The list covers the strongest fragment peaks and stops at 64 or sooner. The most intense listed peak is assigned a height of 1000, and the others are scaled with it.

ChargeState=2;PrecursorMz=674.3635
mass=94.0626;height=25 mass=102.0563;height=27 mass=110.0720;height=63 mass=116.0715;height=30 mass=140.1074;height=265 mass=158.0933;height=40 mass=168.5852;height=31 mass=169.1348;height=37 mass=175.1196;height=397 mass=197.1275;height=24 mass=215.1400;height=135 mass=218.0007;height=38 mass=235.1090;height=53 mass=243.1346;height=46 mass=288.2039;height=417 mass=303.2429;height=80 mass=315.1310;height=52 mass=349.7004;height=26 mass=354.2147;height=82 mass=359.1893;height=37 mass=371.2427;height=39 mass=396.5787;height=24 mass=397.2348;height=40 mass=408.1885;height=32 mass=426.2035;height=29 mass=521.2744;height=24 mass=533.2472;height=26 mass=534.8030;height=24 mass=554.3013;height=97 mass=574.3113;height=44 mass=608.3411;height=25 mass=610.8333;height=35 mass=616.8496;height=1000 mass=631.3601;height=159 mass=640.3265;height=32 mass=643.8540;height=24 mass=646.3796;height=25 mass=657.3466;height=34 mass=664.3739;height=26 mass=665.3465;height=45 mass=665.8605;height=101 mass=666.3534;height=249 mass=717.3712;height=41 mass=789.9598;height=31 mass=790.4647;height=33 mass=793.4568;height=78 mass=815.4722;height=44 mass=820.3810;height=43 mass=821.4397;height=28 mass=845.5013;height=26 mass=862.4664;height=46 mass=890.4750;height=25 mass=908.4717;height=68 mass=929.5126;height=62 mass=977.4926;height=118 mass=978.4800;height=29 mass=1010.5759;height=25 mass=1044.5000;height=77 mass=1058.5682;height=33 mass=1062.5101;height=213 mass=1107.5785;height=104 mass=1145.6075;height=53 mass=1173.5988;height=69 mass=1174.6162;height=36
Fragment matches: 616.8496 [y9++], 175.1196 [y1], 631.3601 [y5], 977.4926 [b7], 665.8605 [prec-NH3++], 354.2147 [y3-NH3], 1173.5988 [b9], 929.5126 [y7], 235.1090 [a2], 1145.6075 [a9], 815.4722 [y6], 717.3712 [b5], 158.0933 [y1-NH3], 371.2427 [y3], 359.1893 [b5++], 169.1348 [internal-PV-CO], 533.2472 [b4], 608.3411 [y9-NH3++], 197.1275 [internal-PV], 534.8030 [y8-NH3++]
Possible sequences:
1. DFRNK(prop)PYPVR (prob. 0.90)
Theoretical neutral mass: 1346.7095 Da

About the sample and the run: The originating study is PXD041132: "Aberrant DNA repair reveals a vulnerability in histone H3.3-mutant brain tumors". The biological source of the sample is Homo sapiens. The sample: strain: U2OS; material: cells (histone gel bands from total extract). Peptides were generated by digestion with trypsin. Instrument: Q Exactive HF (fragmentation by HCD).